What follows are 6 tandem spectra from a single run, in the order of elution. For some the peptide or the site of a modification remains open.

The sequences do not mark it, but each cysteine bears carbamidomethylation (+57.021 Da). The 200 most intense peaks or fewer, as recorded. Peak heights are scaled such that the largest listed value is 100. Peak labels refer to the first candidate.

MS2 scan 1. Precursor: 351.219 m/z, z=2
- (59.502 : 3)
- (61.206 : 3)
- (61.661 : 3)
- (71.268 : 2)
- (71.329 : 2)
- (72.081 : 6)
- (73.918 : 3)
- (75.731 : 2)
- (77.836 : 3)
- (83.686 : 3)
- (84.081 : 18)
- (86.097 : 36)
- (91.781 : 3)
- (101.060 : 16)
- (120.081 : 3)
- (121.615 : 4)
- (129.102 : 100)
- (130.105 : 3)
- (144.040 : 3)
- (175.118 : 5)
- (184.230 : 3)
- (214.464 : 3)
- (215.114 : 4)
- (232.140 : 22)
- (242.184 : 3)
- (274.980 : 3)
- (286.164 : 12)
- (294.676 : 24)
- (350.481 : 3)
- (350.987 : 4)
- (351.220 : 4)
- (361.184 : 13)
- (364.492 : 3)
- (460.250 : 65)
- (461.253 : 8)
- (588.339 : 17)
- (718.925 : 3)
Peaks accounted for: -
Likeliest peptide: no reliable match

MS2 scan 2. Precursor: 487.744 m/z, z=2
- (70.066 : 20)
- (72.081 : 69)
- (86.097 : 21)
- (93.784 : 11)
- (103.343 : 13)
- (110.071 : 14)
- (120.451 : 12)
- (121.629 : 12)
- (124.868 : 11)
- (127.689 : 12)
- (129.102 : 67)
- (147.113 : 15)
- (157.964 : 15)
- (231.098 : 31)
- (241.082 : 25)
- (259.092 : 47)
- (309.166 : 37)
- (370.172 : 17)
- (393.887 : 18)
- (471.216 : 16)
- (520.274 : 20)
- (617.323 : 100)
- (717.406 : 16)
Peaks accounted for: -
Likeliest peptide: not identified

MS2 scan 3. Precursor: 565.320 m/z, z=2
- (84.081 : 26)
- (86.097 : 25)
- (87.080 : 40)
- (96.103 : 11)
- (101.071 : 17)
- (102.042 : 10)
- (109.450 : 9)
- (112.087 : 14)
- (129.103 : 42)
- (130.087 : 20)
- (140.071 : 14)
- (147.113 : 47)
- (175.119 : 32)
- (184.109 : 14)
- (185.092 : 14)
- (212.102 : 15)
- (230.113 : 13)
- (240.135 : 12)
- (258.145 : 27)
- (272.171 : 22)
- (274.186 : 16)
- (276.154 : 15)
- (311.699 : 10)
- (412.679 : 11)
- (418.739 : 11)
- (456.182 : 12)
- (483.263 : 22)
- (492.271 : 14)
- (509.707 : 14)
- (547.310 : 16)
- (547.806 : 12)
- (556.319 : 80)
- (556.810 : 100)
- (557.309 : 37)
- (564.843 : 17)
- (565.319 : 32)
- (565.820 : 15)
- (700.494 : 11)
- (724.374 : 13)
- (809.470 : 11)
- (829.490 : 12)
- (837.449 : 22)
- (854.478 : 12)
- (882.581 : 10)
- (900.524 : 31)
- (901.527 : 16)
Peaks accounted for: 84.081: imm(K-NH3), 86.097: imm(L/I), 101.071: a1, 112.087: imm(R-NH3), 129.103: y1-H2O, 130.087: y1-NH3, 147.113: y1, 212.102: b2-H2O, 230.113: b2, 258.145: y2-H2O, 276.154: y2, 418.739: b8-H2O²⁺, 483.263: b9-H2O²⁺, 492.271: b9²⁺, 556.319: parent-H2O²⁺, 556.810: parent-NH3²⁺, 557.309: parent-NH3²⁺+i, 565.319: parent²⁺, 565.820: parent²⁺+i, 724.374: b7-NH3, 829.490: y7, 837.449: b8-NH3, 854.478: b8, 900.524: y8, 901.527: y8+i
Likeliest peptide: QTAANRVIEK
Confidence: likely

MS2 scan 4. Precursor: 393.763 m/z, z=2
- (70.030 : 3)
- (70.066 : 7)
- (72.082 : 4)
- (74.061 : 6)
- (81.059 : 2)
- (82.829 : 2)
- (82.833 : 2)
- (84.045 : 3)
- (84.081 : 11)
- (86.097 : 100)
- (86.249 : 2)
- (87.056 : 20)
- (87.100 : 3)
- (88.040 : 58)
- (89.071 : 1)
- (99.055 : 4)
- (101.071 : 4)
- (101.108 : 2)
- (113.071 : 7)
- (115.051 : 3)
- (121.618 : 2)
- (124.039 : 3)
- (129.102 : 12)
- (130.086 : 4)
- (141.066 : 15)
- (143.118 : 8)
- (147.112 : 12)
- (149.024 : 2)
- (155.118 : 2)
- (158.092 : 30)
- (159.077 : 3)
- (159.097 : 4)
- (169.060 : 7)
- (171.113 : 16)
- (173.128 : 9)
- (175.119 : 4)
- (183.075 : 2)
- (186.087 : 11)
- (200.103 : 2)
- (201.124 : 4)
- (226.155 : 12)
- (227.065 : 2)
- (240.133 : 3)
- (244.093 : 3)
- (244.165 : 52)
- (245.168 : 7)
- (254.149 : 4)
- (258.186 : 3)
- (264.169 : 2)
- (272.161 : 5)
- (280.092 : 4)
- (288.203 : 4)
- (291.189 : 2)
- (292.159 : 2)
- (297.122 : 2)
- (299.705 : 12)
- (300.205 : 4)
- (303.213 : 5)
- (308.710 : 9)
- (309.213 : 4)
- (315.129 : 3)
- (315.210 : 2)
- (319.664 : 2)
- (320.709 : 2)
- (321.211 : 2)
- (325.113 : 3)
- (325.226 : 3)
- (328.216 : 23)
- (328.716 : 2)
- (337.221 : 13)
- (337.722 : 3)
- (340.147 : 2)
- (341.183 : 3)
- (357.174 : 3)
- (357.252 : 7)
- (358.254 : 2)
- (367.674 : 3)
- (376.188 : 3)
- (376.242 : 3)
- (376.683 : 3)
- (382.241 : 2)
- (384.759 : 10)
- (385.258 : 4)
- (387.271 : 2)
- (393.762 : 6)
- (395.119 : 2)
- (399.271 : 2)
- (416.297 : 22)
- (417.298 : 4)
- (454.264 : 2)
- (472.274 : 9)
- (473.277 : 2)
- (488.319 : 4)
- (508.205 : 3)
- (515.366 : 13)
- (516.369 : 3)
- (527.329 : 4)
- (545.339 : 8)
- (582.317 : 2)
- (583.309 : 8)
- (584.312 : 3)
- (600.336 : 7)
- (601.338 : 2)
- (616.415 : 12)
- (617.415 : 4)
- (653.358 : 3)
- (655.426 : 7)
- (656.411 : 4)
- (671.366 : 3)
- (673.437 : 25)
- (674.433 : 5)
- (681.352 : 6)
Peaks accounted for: 72.082: imm(V), 74.061: imm(T), 84.081: imm(K-NH3), 86.097: imm(L/I), 87.100: imm(L/I)+i, 101.108: imm(K), 141.066: int(GT-H2O), 143.118: a2, 158.092: y1-NH3, 159.077: int(GT), 159.097: y1-NH3+i, 171.113: b2, 175.119: y1, 244.165: a3, 245.168: a3+i, 254.149: b3-H2O, 258.186: y4²⁺, 272.161: b3, 288.203: y2, 299.705: y5-H2O²⁺, 300.205: y5-H2O²⁺+i, 308.710: y5²⁺, 309.213: y5²⁺+i, 328.216: y6-H2O²⁺, 328.716: y6-H2O²⁺+i, 337.221: y6²⁺, 337.722: y6²⁺+i, 382.241: b4-H2O, 384.759: parent-H2O²⁺, 385.258: parent-H2O²⁺+i, 387.271: y3, 393.762: parent²⁺, 515.366: y4, 516.369: y4+i, 616.415: y5, 617.415: y5+i, 655.426: y6-H2O, 656.411: y6-NH3, 673.437: y6
Likeliest peptide: LGTKVLR
Confidence: probable
Calculated mass: 785.5123 Da | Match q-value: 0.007 | Protein's organism: Aspergillus brasiliensis

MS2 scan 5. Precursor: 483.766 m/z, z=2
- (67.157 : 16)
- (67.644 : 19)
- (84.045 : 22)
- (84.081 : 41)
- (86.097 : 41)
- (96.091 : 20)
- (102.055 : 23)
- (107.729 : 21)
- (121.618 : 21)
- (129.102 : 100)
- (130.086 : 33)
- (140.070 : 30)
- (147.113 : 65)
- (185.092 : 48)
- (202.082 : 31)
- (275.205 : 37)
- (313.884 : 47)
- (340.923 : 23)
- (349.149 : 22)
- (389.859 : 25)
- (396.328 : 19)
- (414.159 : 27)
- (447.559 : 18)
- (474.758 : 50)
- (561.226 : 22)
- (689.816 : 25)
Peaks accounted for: -
Likeliest peptide: unassigned

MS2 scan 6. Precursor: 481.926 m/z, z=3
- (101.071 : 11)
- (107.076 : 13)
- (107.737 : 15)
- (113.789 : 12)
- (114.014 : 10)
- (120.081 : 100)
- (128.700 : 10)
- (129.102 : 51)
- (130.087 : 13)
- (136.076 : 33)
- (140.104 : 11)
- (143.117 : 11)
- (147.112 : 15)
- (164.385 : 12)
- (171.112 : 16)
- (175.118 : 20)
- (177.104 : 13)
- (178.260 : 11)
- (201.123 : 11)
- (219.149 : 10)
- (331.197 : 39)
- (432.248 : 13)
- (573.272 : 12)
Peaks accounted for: -
Likeliest peptide: unknown

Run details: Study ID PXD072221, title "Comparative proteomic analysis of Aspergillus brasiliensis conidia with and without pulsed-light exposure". Origin (species): Aspergillus brasiliensis CBS 101740. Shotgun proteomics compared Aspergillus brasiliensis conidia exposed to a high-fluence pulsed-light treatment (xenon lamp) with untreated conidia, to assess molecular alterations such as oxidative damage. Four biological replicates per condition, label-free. Sample details: strain: CBS 101740; material: conidia; treatment: untreated control; dose: 0 J/cm2. The sample was digested using trypsin. The mass spectrometer used for acquisition was Q Exactive HF.